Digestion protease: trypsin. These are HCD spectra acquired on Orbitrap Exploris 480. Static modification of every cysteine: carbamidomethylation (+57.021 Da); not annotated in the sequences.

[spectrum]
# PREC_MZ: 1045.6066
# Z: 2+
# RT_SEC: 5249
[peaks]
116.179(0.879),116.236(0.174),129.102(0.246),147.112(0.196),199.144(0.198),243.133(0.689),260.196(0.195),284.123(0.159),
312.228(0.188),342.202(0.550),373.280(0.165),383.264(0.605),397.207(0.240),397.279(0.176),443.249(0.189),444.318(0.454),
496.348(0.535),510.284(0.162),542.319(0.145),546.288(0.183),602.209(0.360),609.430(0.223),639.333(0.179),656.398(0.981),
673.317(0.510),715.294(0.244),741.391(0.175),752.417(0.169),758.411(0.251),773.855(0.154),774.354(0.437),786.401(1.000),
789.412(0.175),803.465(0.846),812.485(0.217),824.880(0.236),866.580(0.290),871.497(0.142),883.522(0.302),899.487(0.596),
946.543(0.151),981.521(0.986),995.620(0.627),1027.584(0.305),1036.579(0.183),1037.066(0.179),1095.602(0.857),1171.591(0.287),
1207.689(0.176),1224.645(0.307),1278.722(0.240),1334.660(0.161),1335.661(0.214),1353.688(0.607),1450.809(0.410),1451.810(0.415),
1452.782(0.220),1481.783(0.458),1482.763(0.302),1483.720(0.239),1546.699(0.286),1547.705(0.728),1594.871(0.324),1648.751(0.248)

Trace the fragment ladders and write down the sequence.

The precursor is at m/z 1045.6066, its charge is 2+, and its neutral mass is 2089.199 Da.

y series, C-terminal end first, starting from the mass of water plus a proton (19.018):
y1 147.112: +128.094 = K
y2 260.196: +113.084 = L/I
y? 812.485: +552.289 = residues not identified by this step
y? 883.522: +71.037 = A
y? 1095.602: +212.080 = a mass that would fit D + P
y? 1224.645: +129.043 = E
y? 1353.688: +129.043 = E
y? 1481.783: +128.095 = K
y? 1594.871: +113.088 = L/I
From the last y ion to the whole peptide (MH+): 495.33 = residues not identified by this step

b series, N-terminal residue first, counted from a proton (1.007):
b2 199.144: +198.137 = maybe V + V
b3 312.228: +113.084 = L/I
b4 383.264: +71.036 = A
b5 496.348: +113.084 = L/I
b6 609.430: +113.082 = L/I
b? 995.620: +386.190 = residues not identified by this step
b? 1207.689: +212.069 = a mass that would fit D + P
b? 1278.722: +71.033 = A

So far the sequence reads {198.137}LALLKEE{212.069}A{552.289}LK, with masses in place of the unread parts. Read L as L or I.

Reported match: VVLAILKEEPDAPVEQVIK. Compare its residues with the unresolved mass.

198.137: VV, 198.137 by calculation
212.069: PD, 212.080 by calculation
552.289: PVEQV, 552.291 by calculation
Peptide mass: 2089.203 Da (calculated).

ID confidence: 99%
Explained peaks: 129.102 [y1-H2O] | 147.112 [y1] | 199.144 [b2] | 260.196 [y2] | 284.123 [internal PDA] | 312.228 [b3] | 383.264 [b4] | 397.207 [internal APVE] | 397.279 [internal VLAI] | 496.348 [b5] | 609.430 [b6] | 741.391 [y13²⁺] | 812.485 [y7] | 883.522 [y8] | 946.543 [y17²⁺] | 981.521 [y9-NH3] | 995.620 [b9] | 1095.602 [y10] | 1207.689 [b11] | 1224.645 [y11] | 1278.722 [b12] | 1353.688 [y12] | 1481.783 [y13] | 1594.871 [y14]
Probably co-isolated: LEVVTPEENM[Oxidation]GDVIGDLNK, charge 2, m/z 1044.51; its peaks: 243.133 [b2] | 342.202 [b3] | 542.319 [b5] | 546.288 [y5] | 1546.699 [y14]